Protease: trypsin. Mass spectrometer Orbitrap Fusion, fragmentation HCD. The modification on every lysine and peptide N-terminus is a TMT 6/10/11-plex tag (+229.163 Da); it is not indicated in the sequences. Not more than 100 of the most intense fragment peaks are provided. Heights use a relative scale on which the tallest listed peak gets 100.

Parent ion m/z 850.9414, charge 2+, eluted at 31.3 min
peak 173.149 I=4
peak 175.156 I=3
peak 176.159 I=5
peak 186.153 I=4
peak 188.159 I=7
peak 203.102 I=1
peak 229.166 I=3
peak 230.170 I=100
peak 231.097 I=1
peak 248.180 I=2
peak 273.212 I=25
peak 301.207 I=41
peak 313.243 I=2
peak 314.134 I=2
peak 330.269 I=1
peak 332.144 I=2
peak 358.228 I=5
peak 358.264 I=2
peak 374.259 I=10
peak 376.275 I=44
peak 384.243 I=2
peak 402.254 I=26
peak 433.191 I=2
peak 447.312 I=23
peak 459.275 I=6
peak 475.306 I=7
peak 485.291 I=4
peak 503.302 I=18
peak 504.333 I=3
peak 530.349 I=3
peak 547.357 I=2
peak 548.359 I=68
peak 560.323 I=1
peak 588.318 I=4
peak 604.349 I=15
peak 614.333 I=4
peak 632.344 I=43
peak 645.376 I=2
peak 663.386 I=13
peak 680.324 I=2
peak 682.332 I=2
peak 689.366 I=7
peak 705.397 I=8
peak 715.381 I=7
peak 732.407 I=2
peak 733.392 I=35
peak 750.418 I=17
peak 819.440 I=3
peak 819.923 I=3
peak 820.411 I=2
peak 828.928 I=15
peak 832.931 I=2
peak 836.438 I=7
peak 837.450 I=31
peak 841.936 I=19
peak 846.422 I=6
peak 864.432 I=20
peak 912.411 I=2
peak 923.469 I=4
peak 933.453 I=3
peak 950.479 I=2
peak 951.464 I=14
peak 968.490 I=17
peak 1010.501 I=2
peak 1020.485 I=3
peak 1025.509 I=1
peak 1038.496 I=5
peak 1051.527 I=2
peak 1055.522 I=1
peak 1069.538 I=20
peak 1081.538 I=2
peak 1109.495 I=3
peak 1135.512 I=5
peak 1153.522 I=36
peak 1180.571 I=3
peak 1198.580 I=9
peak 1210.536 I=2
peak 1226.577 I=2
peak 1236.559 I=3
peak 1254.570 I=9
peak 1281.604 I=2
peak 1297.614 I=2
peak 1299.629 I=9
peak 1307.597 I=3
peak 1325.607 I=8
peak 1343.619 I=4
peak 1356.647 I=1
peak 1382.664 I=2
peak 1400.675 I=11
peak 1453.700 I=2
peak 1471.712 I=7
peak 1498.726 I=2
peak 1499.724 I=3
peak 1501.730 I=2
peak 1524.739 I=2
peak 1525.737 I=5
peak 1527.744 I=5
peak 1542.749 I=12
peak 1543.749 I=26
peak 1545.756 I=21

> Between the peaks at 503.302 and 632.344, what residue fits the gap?
The spacing of 129.042 matches glutamate (E), whose residue mass is 129.043.

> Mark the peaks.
{"y_1": 376.275, "y_2": 447.312, "y_3": 548.359, "y_4": 663.386, "y_5": 750.418, "y_6": 837.450, "y_7": 968.490, "y_8": 1069.538, "y_9": 1198.580, "y_10": 1299.629, "y_11": 1400.675, "b_1": 301.207, "b_2": 402.254, "b_3": 503.302, "b_4": 632.344, "b_5": 733.392, "b_6": 864.432, "b_7": 951.464, "b_8": 1038.496, "b_9": 1153.522, "b_10": 1254.570, "b_11": 1325.607, "y_1-H2O": 358.264, "y_3-H2O": 530.349, "y_4-H2O": 645.376, "y_5-H2O": 732.407, "y_6-H2O": 819.440, "y_7-H2O": 950.479, "y_8-H2O": 1051.527, "y_9-H2O": 1180.571, "y_11-H2O": 1382.664, "b_2-H2O": 384.243, "b_3-H2O": 485.291, "b_4-H2O": 614.333, "b_5-H2O": 715.381, "b_6-H2O": 846.422, "b_7-H2O": 933.453, "b_8-H2O": 1020.485, "b_9-H2O": 1135.512, "b_10-H2O": 1236.559, "b_11-H2O": 1307.597, "a_1": 273.212, "a_2": 374.259, "a_3": 475.306, "a_4": 604.349, "a_5": 705.397, "a_6": 836.438, "a_7": 923.469, "a_8": 1010.501, "a_10": 1226.577, "a_11": 1297.614, "parent-H2O++": 841.936, "internal-TT": 203.102, "internal-TE": 231.097, "internal-TTE-H2O": 314.134, "internal-TTE": 332.144, "internal-TTET": 433.191, "tag ion": 230.170}

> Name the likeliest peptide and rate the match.
ATTETMSSDTAK (99%)

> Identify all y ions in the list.
y1, y2, y3, y4, y5, y6, y7, y8, y9, y10 and y11.

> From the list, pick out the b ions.
b1, b2, b3, b4, b5, b6, b7, b8, b9, b10 and b11.

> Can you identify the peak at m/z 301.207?
The annotation at m/z 301.207 is b_1, which stands for the first residue (A), charge 1+.

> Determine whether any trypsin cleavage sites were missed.
Missed sites: 0.